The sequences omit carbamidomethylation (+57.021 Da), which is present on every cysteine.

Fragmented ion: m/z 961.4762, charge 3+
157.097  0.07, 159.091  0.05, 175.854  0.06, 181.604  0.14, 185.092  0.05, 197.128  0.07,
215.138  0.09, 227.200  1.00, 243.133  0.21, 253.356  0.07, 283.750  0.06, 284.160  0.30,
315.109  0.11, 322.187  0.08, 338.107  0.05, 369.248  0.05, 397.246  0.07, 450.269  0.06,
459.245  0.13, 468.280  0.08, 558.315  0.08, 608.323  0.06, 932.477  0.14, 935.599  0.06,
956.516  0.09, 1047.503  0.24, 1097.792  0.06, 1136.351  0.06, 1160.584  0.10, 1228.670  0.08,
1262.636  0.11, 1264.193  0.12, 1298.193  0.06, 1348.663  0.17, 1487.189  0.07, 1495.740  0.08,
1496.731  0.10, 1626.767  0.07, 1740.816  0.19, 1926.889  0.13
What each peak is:
m/z 322.19: y2 +FR
m/z 459.25: y3 +H
m/z 558.32: y4 +V
m/z 932.48: y7 +CTL
m/z 1047.50: y8 +D
m/z 1160.58: y9 +I
m/z 1348.66: y11 +ST
m/z 1495.74: y12 +F
m/z 1626.77: y13 +M
m/z 1740.82: y15 +GG
m/z 1926.89: y16 +W
m/z 185.09: b2 +SP
m/z 284.16: b3 +V
m/z 397.25: b4 +I
m/z 468.28: b5 +A
m/z 956.52: b10
m/z 450.27: b5-H2O
m/z 157.10: a2
m/z 369.25: a4
m/z 197.13: internal-PV
m/z 215.14: internal-TI
m/z 159.09: imm(W)
Best match: SPVIAGNFAVWGGMFSTIDCTLVHFR [very strong]
Modifications: only the fixed ones | Elemental formula: C132H196N34O35S2 | Mass error: +0.8 ppm | Stretches of unproven order: S1-P2, G6-V10, S16-T17, C20-L22, F25-R26

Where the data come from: In terms of species, the sample is from Drosophila melanogaster. Sample conditions: material: ovary; extract: streptavidin-enriched biotinylated peptides. Digestion: trypsin. Recorded with HCD fragmentation (instrument: Orbitrap Eclipse).